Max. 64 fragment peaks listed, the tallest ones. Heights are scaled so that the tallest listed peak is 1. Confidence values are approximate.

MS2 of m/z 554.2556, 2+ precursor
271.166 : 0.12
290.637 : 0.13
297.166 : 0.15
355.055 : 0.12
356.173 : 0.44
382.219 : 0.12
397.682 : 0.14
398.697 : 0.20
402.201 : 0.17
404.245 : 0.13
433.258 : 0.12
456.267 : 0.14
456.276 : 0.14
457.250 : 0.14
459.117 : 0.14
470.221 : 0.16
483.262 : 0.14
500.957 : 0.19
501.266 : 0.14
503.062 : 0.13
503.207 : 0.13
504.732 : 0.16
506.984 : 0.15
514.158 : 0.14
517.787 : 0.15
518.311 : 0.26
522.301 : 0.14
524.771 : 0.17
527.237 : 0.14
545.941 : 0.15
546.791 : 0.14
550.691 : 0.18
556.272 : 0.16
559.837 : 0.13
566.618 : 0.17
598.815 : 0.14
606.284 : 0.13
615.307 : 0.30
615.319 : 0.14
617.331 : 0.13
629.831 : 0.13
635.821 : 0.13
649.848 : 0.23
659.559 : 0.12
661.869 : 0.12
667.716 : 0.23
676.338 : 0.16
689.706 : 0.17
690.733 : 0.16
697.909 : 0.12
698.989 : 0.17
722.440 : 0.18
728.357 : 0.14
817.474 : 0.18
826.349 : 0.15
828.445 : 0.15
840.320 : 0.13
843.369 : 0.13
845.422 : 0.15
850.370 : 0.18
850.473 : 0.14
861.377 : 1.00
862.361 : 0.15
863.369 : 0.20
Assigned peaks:
850.370 → y8
402.201 → b4
501.266 → b5 +V
615.307 → b6 +N
861.377 → b8 +MD
483.262 → b5-H2O
843.369 → b8-H2O
Likeliest peptide: EKGSVNMDLD [99%]
Formula: C44H74N12O19S
Theoretical neutral mass: 1106.4914 Da
Share of listed intensity explained: 19%
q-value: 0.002
Source protein: Heat shock protein 105 kDa (Hsph1, Q61699)
Precursor neutral mass: 1106.497 Da
Residues the ladder does not order: E1-K2, G3-S4, M7-D8, L9-D10

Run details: Species sampled: Mus musculus. Sample conditions: material: muscle; extract: endogenous peptide extract. No enzymatic digestion preceded the measurement of these peptides. Spectrometer: timsTOF HT.